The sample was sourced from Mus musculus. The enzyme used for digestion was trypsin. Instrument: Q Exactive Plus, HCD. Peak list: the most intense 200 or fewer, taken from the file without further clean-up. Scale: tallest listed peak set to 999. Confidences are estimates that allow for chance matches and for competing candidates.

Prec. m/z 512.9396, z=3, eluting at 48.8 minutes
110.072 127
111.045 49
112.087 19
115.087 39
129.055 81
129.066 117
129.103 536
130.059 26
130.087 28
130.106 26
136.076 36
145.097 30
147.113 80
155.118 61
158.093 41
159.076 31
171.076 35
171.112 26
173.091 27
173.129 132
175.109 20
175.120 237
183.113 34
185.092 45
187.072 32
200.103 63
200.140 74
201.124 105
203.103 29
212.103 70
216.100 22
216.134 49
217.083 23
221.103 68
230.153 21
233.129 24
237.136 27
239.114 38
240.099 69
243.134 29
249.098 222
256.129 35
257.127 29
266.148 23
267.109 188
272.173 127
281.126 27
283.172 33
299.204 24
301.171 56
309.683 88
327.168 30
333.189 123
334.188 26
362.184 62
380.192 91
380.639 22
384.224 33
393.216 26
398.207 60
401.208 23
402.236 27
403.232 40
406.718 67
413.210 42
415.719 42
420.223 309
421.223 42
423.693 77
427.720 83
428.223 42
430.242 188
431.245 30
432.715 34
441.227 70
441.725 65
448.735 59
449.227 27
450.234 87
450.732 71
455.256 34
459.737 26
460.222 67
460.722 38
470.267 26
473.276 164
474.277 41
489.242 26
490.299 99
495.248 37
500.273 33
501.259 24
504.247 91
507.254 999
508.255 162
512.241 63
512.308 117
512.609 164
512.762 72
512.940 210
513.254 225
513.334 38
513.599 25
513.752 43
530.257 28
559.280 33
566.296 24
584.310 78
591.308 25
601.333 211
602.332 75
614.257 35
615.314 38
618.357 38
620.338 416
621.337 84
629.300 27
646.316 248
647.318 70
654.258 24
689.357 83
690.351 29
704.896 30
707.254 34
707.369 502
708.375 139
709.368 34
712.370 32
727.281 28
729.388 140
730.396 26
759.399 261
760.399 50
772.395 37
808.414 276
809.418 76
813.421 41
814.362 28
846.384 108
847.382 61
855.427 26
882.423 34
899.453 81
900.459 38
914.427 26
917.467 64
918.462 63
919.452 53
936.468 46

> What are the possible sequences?
  KATTAQQTSLSSGTR: firm

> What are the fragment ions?
  175.120 y1
  333.189 y3
  420.223 y4
  507.254 y5
  620.338 y6
  707.369 y7
  808.414 y8
  936.468 y9
  200.140 b2
  402.236 b4
  473.276 b5
  237.136 b5 2+
  601.333 b6
  301.171 b6 2+
  729.388 b7
  415.719 b8 2+
  917.467 b9
  158.093 y1-NH3
  489.242 y5-H2O
  689.357 y7-H2O
  690.351 y7-NH3
  919.452 y9-NH3
  459.737 y9-H2O 2+
  460.222 y9-NH3 2+
  559.280 y11-H2O 2+
  183.113 b2-NH3
  283.172 b3-H2O
  384.224 b4-H2O
  455.256 b5-H2O
  584.310 b6-NH3
  712.370 b7-NH3
  813.421 b8-NH3
  406.718 b8-H2O 2+
  899.453 b9-H2O
  450.234 b9-H2O 2+
  512.940 prec 3+
  145.097 internal AT-CO
  159.076 internal GT
  173.091 internal AT
  173.129 internal SL-CO
  175.109 internal TT-CO
  185.092 internal TT-H2O
  200.103 internal AQ
  201.124 internal SL
  203.103 internal TT
  257.127 internal QQ
  112.087 Imm-R-NH3
  421.223 y4 isotope
  450.732 b9-H2O 2+ isotope
  460.722 y9-NH3 2+ isotope
  474.277 b5 isotope
  508.255 y5 isotope
  602.332 b6 isotope
  621.337 y6 isotope
  708.375 y7 isotope
  730.396 b7 isotope
  809.418 y8 isotope
  900.459 b9-H2O isotope